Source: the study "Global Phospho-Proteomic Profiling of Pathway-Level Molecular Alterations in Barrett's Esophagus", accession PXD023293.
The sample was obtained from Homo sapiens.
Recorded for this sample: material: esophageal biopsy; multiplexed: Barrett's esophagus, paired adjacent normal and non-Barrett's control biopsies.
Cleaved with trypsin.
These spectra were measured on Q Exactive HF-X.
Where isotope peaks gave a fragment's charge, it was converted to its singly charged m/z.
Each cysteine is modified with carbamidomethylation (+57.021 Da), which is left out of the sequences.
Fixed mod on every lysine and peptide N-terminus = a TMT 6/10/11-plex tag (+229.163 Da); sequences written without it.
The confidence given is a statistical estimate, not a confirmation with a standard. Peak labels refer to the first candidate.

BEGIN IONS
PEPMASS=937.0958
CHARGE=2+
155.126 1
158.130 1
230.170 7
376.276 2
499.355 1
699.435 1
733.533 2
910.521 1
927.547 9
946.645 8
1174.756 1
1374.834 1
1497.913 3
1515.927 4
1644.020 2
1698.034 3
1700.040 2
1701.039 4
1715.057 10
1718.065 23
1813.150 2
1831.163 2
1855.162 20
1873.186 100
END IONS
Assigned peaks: 230.170 [cleaved tag], 376.276 [y1], 499.355 [b2], 699.435 [b4], 733.533 [y2], 910.521 [b6-17], 927.547 [b6], 946.645 [y4], 1174.756 [y6], 1374.834 [y8], 1497.913 [b9], 1873.186 [prec]
Possible sequences: {"LRAEIDNVKK": 0.90}
Chemical formula: C75[13C]12H152N19[15N]3O22 | Mass error: +0.3 ppm | Cleavages seen: 5 of 9 | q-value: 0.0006